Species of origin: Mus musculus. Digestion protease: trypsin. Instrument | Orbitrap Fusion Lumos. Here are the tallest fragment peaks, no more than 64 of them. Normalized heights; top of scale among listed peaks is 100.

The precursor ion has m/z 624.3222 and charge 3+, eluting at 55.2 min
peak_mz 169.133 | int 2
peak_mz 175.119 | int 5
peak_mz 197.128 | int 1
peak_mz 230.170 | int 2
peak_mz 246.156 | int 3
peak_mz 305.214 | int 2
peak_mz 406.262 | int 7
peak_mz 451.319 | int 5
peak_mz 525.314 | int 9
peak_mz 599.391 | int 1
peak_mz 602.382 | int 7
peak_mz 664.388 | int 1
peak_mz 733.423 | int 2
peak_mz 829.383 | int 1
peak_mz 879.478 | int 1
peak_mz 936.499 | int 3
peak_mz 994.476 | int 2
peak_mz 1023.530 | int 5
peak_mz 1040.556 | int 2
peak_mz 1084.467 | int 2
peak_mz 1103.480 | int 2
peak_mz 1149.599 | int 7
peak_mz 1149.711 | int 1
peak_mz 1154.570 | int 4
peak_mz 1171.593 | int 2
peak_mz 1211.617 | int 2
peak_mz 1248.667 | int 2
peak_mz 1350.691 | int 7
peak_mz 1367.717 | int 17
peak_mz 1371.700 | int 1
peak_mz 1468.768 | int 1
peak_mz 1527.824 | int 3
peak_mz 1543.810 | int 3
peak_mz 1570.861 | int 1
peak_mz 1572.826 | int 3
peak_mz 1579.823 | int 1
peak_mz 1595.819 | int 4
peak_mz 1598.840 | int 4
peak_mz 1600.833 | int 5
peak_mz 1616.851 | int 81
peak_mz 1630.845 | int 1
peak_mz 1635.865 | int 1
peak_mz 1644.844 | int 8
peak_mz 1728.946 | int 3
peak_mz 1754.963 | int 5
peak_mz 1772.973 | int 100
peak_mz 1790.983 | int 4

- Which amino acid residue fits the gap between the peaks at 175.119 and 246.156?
  The peaks are 71.037 apart, matching alanine (A) with residue mass 71.037.

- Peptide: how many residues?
  It contains 14 residues.

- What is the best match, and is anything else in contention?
  [TMTpro]-TPVMSGSQRPLS[Phospho]AR
Posterior probability: 98%

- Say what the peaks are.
  y13-98 at 1367.717; y5-98 at 525.314; b1 at 406.262; b3 at 602.382; y1 at 175.119; b12-98 at 1527.824; y2 at 246.156; y8 at 994.476; y10-98 at 1040.556; b4 at 733.423; tag ion at 305.214; b9 at 1248.667; y11-98 at 1171.593

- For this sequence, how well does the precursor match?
  Error in ppm: -0.5 (calculated m/z 624.3225).

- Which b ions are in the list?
  b1, b3, b4 and b9.

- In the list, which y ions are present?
  y1, y2 and y8.